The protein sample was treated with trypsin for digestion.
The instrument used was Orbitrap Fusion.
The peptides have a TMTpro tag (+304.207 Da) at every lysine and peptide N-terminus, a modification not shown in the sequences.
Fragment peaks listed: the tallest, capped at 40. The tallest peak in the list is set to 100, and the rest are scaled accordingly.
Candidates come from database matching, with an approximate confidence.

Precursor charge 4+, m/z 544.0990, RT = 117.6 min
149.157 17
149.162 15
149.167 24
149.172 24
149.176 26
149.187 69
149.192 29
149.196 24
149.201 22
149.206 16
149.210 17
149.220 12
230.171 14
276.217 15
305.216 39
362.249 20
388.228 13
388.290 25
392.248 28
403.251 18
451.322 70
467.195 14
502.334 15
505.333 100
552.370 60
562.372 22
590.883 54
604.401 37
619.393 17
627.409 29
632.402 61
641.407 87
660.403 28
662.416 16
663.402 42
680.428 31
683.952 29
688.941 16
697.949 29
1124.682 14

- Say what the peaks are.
  whole tag at 305.22, b(1) at 392.25, y(1) at 451.32, b(2) at 505.33, y(2) at 552.37, b(5)(2+) at 562.37, b(6)(2+) at 590.88, b(3) at 604.40, b(7)-H2O(2+) at 632.40, b(7)(2+) at 641.41, y(3)-H2O at 662.42, y(3)-NH3 at 663.40, y(3) at 680.43, b(8)-H2O(2+) at 688.94, b(8)(2+) at 697.95

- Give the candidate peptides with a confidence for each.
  {"SLVSKGTLVQTK": "99%"}

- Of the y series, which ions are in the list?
  y1, y2 and y3.

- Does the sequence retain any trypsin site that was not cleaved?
  After K5; 1 in total.

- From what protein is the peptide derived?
  Histone H1.4 (H1-4, P43274), residues 86 to 97 (other genes whose proteins hold it: 3).

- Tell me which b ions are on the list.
  b1, b2, b3, b5, b6, b7 and b8.